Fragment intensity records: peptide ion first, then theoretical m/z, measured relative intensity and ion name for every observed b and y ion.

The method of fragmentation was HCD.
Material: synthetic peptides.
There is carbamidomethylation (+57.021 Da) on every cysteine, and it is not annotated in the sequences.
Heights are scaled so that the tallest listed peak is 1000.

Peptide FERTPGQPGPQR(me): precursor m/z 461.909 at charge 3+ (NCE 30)
189.135 (rel. 90) <y1>
207.627 (rel. 70) <y3++>
267.637 (rel. 10) <b4++>
277.118 (rel. 40) <b2>
284.664 (rel. 480) <y5++>
316.164 (rel. 10) <b5++>
344.674 (rel. 60) <b6++>
408.704 (rel. 60) <b7++>
414.246 (rel. 220) <y3>
433.219 (rel. 50) <b3>
471.267 (rel. 320) <y4>
534.267 (rel. 110) <b4>
554.305 (rel. 60) <y10++>
568.320 (rel. 1000) <y5>
618.826 (rel. 50) <y11++>
688.341 (rel. 280) <b6>
816.400 (rel. 300) <b7>

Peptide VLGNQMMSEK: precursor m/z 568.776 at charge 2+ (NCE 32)
147.113 (rel. 160) <y1>
213.160 (rel. 230) <b2>
270.181 (rel. 30) <b3>
276.155 (rel. 30) <y2>
363.187 (rel. 140) <y3>
494.228 (rel. 130) <y4>
519.241 (rel. 70) <y9++>
625.268 (rel. 130) <y5>
753.327 (rel. 50) <y6>
861.396 (rel. 20) <b8>
867.370 (rel. 100) <y7>
924.391 (rel. 1000) <y8>
1037.475 (rel. 170) <y9>

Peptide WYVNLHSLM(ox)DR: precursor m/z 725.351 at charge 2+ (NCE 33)
175.119 (rel. 490) <y1>
290.146 (rel. 70) <y2>
319.152 (rel. 20) <y5++>
350.150 (rel. 1000) <b2>
387.682 (rel. 190) <y6++>
437.181 (rel. 70) <y3>
444.224 (rel. 80) <y7++>
449.218 (rel. 220) <b3>
501.245 (rel. 270) <y8++>
550.265 (rel. 140) <y4>
550.779 (rel. 610) <y9++>
563.261 (rel. 140) <b4>
632.311 (rel. 400) <y10++>
637.297 (rel. 680) <y5>
638.295 (rel. 150) <b10++>
676.345 (rel. 210) <b5>
774.356 (rel. 810) <y6>
813.404 (rel. 110) <b6>
887.440 (rel. 270) <y7>
900.436 (rel. 50) <b7>
1001.483 (rel. 580) <y8>
1100.552 (rel. 440) <y9>
1263.615 (rel. 90) <y10>
1275.583 (rel. 30) <b10>

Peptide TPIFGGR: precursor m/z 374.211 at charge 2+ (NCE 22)
199.108 (rel. 170) <b2>
275.161 (rel. 80) <y5++>
289.162 (rel. 210) <y3>
312.192 (rel. 90) <b3>
323.687 (rel. 1000) <y6++>
436.230 (rel. 770) <y4>
459.260 (rel. 20) <b4>
549.314 (rel. 560) <y5>
646.367 (rel. 130) <y6>

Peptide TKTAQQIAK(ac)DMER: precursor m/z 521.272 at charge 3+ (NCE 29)
175.119 (rel. 70) <y1>
230.150 (rel. 80) <b2>
265.650 (rel. 60) <b5++>
304.162 (rel. 30) <y2>
329.680 (rel. 150) <b6++>
331.198 (rel. 20) <b3>
360.671 (rel. 130) <y5++>
386.222 (rel. 40) <b7++>
396.189 (rel. 90) <y6++>
402.235 (rel. 10) <b4>
435.202 (rel. 170) <y3>
452.731 (rel. 30) <y7++>
530.293 (rel. 100) <b5>
550.229 (rel. 500) <y4>
658.352 (rel. 420) <b6>
720.334 (rel. 620) <y5>
771.436 (rel. 110) <b7>
791.372 (rel. 1000) <y6>
842.473 (rel. 80) <b8>
904.456 (rel. 180) <y7>
1032.514 (rel. 30) <y8>

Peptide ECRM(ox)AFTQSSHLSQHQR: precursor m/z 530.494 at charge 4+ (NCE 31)
175.119 (rel. 60) <y1>
220.622 (rel. 10) <y3++>
303.178 (rel. 90) <y2>
332.631 (rel. 50) <b5++>
360.516 (rel. 20) <y9+++>
384.709 (rel. 50) <y6++>
406.165 (rel. 40) <b6++>
436.885 (rel. 70) <y11+++>
440.236 (rel. 100) <y3>
453.239 (rel. 110) <y7++>
456.689 (rel. 30) <b7++>
496.755 (rel. 110) <y8++>
540.271 (rel. 560) <y9++>
568.295 (rel. 80) <y4>
593.217 (rel. 20) <b4>
604.300 (rel. 330) <y10++>
610.632 (rel. 60) <y15+++>
654.824 (rel. 1000) <y11++>
655.327 (rel. 940) <y5>
663.976 (rel. 60) <y16+++>
664.254 (rel. 140) <b5>
728.358 (rel. 170) <y12++>
763.877 (rel. 30) <y13++>
768.411 (rel. 160) <y6>
811.323 (rel. 90) <b6>
905.470 (rel. 40) <y7>
912.370 (rel. 30) <b7>
992.502 (rel. 30) <y8>
1079.534 (rel. 60) <y9>

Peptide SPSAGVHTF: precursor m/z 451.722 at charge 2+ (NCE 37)
166.086 (rel. 241) <y1>
185.092 (rel. 1000) <b2>
267.134 (rel. 349) <y2>
272.124 (rel. 169) <b3>
318.659 (rel. 24) <b7++>
343.161 (rel. 24) <b4>
369.182 (rel. 12) <b8++>
400.183 (rel. 60) <b5>
404.193 (rel. 819) <y3>
408.206 (rel. 133) <y8++>
499.251 (rel. 60) <b6>
503.261 (rel. 60) <y4>
560.283 (rel. 205) <y5>
631.320 (rel. 241) <y6>
636.310 (rel. 12) <b7>
718.352 (rel. 639) <y7>
815.405 (rel. 36) <y8>